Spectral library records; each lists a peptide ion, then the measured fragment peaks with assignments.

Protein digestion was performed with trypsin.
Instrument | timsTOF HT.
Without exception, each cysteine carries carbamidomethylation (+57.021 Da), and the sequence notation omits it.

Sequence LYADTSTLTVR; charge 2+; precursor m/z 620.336
```text
[249.164:10] "a2"
[277.156:12] "b2"
[320.130:9]
[348.190:9] "b3"
[521.725:11]
[527.269:16]
[552.320:9]
[575.319:9]
[589.368:21] "y5"
[610.799:15]
[611.814:13] "precursor-NH3²⁺"
[623.363:9]
[626.379:9]
[670.279:9]
[678.253:11]
[752.406:10]
[777.453:27] "y7"
[892.476:69] "y8"
[958.504:14]
[963.514:100] "y9"
[982.524:16]
[1126.569:22] "y10"
```
Conf.: 99%

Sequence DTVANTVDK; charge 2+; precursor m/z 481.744
```text
[287.137:5] "internal ANT"
[298.136:4]
[341.095:4]
[386.200:4]
[424.233:5] "y8²⁺"
[442.224:5]
[454.876:6]
[462.259:11] "y4"
[467.260:5]
[484.208:4] "b5-NH3"
[490.252:5]
[501.236:6] "b5"
[524.267:8]
[558.279:5]
[560.273:5]
[576.298:29] "y5"
[599.210:4]
[647.338:100] "y6"
[739.369:4]
[746.409:47] "y7"
```
Conf.: 99%